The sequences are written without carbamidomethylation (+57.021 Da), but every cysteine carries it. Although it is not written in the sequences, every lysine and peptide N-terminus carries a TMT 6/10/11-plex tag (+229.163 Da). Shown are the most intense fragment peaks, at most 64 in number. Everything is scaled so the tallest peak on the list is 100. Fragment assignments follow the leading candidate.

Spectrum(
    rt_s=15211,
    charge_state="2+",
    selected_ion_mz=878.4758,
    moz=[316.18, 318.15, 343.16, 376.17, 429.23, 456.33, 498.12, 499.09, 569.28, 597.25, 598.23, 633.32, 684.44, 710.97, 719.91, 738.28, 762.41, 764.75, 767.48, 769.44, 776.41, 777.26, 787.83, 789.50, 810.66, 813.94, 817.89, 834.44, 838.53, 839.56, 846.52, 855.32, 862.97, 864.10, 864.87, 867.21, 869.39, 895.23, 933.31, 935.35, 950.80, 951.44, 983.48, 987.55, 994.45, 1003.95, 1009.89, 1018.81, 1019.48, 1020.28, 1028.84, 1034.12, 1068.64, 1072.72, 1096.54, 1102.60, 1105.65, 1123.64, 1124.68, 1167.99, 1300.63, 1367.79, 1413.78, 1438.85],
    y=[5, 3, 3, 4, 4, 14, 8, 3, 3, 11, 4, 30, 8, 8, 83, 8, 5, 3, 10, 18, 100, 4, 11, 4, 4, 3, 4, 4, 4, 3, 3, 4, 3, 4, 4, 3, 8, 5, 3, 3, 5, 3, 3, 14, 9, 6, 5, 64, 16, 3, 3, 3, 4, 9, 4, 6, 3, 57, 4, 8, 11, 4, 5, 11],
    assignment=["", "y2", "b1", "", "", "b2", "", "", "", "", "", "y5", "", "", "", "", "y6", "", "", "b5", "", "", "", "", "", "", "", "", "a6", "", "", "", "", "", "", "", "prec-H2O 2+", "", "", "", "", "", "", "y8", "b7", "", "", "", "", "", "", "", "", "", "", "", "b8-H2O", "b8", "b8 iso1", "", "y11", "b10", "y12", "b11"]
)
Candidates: {"ILPDTPQEPFALW": 0.99}
Precursor error: -4.3 ppm
Matched intensity: 30%
Bond coverage: 7 of 12
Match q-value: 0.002
Observed mass: 1754.937 Da
Termini: one end was not made by the enzyme

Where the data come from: Material from Rattus norvegicus was analysed. Sample details: strain: Han Wistar (RjHan:WI); time: 12 weeks on diet; diet: CDAA and CSAA animals mixed in one TMT plex. The digest was prepared with trypsin. The spectra come from Orbitrap Fusion Lumos, and fragmentation was by CID. Fragment masses are of low resolution, good to about 0.5 m/z.